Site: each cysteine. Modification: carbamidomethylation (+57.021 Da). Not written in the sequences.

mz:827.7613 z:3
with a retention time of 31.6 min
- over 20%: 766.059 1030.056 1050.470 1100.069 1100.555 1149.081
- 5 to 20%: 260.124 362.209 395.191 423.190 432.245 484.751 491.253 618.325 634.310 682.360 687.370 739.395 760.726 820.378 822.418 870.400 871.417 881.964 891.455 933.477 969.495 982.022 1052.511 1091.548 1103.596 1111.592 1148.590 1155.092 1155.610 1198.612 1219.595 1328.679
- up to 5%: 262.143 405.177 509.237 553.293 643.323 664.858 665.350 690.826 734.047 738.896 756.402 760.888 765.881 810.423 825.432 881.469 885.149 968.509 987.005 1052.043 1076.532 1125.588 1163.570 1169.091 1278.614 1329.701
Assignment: AIPPEVRPYEPGLQ(+0.98)LWSDGLDK (confidence 20%); alternatively AIPPEVRPYEPGLQLWSDGLDK via the M+1 peak (confidence 10%)
Precursor neutral mass: 2480.262 Da
Identified fragments (first sequence):
  262.143 y2
  432.245 y4
  634.310 y6
  820.378 y7
  933.477 y8
  1329.701 y12
  665.350 y12++
  1052.043 y18++
  1100.555 y19++
  734.047 y19+++
  1149.081 y20++
  1091.548 y19-H2O++

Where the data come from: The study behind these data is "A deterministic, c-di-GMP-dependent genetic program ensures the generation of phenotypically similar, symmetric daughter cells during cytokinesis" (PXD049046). The sample under study is from Myxococcus xanthus. Experimental condition: material: cells; treatment: biotin 100 µM and cephalexin 35 µg/ml; time: 4 h; medium: 1% CTT liquid medium; extract: streptavidin enrichment of biotinylated proteins, on-bead tryptic digest. Digestion: trypsin. Instrument: Orbitrap Exploris 480 (fragmentation by HCD).